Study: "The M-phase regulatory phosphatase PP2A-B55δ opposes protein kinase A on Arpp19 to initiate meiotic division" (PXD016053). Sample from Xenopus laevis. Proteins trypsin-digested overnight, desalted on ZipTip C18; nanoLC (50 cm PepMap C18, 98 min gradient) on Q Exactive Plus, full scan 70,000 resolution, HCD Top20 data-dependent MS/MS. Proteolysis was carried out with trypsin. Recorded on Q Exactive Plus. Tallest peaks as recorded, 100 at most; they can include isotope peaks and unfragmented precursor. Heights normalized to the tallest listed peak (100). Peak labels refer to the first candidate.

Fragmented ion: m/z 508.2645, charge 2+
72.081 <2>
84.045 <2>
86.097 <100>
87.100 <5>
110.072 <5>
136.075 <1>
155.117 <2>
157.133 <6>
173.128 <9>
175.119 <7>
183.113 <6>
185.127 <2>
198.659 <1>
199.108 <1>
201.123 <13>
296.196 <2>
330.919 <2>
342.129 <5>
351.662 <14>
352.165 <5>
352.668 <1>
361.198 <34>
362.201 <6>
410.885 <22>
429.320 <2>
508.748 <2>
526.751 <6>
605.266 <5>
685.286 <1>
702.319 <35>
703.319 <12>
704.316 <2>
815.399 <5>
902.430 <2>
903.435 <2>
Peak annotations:
84.05 → E-H2O immonium
86.10 → L/I immonium
87.10 → L/I immonium isotope
173.13 → a2
175.12 → y1
183.11 → b2-H2O
201.12 → b2
296.20 → b3-H2O
342.13 → int(PED)
351.66 → y5 2+
352.17 → y5 2+ isotope
352.67 → y5 2+ 2nd isotope
361.20 → y2
362.20 → y2 isotope
605.27 → y4
685.29 → y5-NH3
702.32 → y5
703.32 → y5 isotope
704.32 → y5 2nd isotope
815.40 → y6
902.43 → y7
903.44 → y7 isotope
Call: LSLPEDWR
Match probability: 0.99
Lower-ranked matches: -
Mass error: +1.0 ppm; Cleavages seen: 6 of 7; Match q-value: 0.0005; Residues whose order the peaks leave open: E5-D6